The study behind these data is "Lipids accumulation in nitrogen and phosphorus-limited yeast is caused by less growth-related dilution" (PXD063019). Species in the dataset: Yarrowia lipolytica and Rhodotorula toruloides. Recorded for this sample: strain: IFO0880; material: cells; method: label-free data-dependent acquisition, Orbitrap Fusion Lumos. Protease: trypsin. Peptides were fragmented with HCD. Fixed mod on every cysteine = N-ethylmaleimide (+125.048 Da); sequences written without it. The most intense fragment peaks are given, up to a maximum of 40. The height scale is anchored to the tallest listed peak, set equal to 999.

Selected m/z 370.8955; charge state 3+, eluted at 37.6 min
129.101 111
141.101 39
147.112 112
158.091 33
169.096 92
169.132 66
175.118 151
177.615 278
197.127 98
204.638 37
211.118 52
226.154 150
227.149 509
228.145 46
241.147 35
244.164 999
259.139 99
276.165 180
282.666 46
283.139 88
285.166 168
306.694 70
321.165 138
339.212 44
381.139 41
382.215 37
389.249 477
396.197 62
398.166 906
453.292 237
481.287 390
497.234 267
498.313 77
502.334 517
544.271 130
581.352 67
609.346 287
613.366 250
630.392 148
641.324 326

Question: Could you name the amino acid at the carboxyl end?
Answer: Arginine [R].

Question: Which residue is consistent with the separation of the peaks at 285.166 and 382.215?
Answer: The gap is 97.049, which matches proline (P), residue mass 97.053.

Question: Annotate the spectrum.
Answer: 175.118 y1 +R, 276.165 y2 +T, 389.249 y3 +L, 502.334 y4 +I, 630.392 y5 +Q, 228.145 b2 +AR, 285.166 b3 +G, 382.215 b4 +P, 481.287 b5 +V, 241.147 b5^2, 609.346 b6 +Q, 158.091 y1-NH3, 259.139 y2-NH3, 613.366 y5-NH3, 306.694 y5-H2O^2, 211.118 b2-NH3, 453.292 a5, 581.352 a6

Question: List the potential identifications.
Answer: ARGPVQILTR
Estimated confidence: very high

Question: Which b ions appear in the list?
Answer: b2, b3, b4, b5 and b6.

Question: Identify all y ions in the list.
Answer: y1, y2, y3, y4 and y5.

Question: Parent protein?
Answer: DNA-directed RNA polymerase subunit beta (B0I71DRAFT_134594, A0A371C1P6, Yarrowia lipolytica), residues 1109 to 1118; the same sequence is also encoded elsewhere (other genes: 3).